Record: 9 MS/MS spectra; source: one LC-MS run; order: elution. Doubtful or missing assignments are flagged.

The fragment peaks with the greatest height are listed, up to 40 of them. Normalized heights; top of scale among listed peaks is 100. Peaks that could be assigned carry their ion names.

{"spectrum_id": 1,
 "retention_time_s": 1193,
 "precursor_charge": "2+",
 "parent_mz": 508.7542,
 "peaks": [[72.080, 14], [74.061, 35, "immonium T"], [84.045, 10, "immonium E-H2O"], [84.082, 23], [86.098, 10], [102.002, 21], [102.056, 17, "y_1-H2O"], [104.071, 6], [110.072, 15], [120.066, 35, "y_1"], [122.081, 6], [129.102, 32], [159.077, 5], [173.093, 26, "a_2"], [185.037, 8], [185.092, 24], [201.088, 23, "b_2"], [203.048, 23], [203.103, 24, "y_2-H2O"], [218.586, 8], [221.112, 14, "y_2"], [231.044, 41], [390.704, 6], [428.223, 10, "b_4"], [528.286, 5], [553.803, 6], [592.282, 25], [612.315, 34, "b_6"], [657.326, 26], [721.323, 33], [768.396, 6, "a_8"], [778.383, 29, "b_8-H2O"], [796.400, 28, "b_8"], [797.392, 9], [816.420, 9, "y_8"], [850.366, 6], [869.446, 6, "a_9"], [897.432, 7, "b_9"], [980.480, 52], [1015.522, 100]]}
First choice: AEARPSPSTT (90%)
Modified residues: none
Taxon: Homo sapiens
Precursor neutral mass: 1015.494 Da

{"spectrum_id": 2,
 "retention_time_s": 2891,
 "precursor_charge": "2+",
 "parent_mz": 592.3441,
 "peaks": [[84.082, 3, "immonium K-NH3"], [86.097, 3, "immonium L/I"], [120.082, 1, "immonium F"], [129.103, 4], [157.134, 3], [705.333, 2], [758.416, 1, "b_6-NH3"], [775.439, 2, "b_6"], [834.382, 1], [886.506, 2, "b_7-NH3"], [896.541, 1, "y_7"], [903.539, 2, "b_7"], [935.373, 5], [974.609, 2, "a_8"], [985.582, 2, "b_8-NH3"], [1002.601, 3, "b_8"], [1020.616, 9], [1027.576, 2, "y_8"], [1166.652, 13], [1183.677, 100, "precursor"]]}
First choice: RMAFLRKVY (90%)
Modified residues: none
Taxon: Homo sapiens
Precursor neutral mass: 1182.674 Da

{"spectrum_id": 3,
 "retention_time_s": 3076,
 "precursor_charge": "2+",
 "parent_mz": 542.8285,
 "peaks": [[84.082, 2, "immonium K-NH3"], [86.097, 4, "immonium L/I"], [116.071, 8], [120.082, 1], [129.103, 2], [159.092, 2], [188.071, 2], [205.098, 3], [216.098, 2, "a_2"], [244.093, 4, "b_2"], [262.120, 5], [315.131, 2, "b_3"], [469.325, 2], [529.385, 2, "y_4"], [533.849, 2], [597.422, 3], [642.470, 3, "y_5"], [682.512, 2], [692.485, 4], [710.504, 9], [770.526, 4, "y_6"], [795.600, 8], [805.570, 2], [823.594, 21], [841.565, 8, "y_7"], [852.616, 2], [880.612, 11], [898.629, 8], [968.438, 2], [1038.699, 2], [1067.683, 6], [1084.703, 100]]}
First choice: NEAQLLRKI (90%)
Modified residues: none
Taxon: Homo sapiens
Precursor neutral mass: 1083.642 Da
Further peaks fit a co-eluting peptide: RLAKKLLGW, 2+, precursor 542.85. Ions: 205.098: y_1; 262.120: y_2; 469.325: b_4; 597.422: b_5; 710.504: b_6; 823.594: b_7; 880.612: b_8

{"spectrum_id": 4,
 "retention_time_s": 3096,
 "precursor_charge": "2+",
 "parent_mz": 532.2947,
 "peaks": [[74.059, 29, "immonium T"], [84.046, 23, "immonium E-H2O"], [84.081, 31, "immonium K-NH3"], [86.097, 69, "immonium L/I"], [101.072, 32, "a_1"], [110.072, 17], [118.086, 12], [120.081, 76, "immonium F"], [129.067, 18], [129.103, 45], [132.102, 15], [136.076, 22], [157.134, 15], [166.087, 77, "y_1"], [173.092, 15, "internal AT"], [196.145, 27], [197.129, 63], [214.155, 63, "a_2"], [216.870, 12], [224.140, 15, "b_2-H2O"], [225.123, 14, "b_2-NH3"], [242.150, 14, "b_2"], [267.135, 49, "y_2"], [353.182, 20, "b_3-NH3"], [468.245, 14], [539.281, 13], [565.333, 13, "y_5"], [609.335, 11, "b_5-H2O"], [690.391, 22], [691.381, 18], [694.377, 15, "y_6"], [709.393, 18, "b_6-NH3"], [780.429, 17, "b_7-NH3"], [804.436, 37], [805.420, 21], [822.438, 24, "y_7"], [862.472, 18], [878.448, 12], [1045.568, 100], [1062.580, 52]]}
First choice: QIQEKVATF (98%)
Modified residues: none
Taxon: Homo sapiens
Precursor neutral mass: 1062.575 Da

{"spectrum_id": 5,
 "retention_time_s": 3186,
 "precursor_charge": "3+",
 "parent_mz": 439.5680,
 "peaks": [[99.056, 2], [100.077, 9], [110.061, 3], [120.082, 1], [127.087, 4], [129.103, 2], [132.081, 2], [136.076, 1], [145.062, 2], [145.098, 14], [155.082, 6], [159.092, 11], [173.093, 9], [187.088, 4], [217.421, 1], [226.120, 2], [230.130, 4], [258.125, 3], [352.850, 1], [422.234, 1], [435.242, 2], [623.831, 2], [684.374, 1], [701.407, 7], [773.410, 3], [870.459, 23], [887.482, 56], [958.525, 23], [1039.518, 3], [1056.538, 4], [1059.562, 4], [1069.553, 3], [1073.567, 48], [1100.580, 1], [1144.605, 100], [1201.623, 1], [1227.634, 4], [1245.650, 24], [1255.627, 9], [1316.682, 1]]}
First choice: no reliable match
Precursor neutral mass: 1315.682 Da

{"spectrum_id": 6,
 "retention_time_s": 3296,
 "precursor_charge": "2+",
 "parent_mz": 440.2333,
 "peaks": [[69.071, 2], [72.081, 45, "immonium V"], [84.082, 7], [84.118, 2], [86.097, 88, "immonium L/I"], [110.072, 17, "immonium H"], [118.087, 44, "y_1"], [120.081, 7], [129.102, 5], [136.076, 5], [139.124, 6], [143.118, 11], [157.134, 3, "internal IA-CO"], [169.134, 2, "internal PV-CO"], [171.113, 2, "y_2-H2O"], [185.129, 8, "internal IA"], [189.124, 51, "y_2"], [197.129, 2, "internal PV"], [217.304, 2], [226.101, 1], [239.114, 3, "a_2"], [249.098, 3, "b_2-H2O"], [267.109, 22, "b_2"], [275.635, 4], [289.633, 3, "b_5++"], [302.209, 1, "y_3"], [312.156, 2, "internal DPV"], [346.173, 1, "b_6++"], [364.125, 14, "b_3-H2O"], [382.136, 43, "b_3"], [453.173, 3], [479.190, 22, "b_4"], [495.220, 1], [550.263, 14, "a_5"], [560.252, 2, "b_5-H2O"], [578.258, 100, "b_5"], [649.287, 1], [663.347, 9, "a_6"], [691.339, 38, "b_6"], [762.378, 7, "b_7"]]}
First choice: HEDPVIAV (95%)
Modified residues: none
Taxon: Homo sapiens
Precursor neutral mass: 878.452 Da

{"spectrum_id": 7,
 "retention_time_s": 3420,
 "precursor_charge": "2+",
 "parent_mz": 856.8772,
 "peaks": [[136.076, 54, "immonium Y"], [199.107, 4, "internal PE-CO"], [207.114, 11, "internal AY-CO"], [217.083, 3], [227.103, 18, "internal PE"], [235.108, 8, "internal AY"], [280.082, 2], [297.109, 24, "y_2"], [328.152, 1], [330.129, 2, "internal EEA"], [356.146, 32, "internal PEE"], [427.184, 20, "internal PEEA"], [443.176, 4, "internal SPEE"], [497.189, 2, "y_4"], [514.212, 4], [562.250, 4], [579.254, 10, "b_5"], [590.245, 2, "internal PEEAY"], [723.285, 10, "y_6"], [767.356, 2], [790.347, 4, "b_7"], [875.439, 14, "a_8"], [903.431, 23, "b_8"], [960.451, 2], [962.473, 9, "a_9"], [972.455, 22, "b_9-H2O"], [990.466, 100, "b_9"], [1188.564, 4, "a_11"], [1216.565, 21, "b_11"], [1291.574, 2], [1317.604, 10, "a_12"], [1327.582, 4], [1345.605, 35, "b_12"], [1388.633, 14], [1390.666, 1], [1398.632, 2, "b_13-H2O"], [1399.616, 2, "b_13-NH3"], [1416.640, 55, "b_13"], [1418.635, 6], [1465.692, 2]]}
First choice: DSGYRPNLSPEEAYD (99%)
Modified residues: none
Taxon: Homo sapiens
Precursor neutral mass: 1711.740 Da

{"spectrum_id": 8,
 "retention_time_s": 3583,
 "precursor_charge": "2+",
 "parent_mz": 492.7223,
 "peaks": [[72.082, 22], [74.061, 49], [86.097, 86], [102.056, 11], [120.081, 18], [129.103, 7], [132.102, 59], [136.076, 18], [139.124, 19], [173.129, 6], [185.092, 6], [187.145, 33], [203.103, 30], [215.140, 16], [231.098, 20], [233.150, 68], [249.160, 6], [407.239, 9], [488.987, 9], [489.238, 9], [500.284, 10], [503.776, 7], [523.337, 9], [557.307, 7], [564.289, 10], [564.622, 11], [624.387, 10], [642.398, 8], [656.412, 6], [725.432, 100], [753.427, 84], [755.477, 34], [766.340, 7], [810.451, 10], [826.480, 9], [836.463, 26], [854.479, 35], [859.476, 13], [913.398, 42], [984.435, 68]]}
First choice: no reliable match
Precursor neutral mass: 983.430 Da

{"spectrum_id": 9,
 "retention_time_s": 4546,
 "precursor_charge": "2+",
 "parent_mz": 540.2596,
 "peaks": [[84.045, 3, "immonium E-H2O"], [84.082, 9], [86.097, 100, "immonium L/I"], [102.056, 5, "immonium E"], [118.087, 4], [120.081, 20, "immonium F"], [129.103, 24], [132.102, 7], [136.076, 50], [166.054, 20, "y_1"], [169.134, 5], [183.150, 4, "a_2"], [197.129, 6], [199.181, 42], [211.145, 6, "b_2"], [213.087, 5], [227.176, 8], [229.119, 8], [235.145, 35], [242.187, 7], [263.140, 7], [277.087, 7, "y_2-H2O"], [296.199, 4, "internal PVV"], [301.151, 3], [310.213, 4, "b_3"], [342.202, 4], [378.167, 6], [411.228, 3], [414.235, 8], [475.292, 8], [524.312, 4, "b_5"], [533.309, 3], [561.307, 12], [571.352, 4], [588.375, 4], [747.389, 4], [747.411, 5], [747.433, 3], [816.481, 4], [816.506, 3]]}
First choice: LPVVDFNEM(+15.99) (55%)
Precursor neutral mass: 1078.505 Da

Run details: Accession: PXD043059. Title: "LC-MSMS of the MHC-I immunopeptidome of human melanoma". The sample originates from Homo sapiens. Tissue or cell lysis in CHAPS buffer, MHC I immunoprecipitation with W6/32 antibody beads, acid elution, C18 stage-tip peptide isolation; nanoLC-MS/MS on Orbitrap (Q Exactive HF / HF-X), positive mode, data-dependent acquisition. Recorded for this sample: extract: MHC class I immunoprecipitated peptides. Peptides analyzed as is, no protease digest.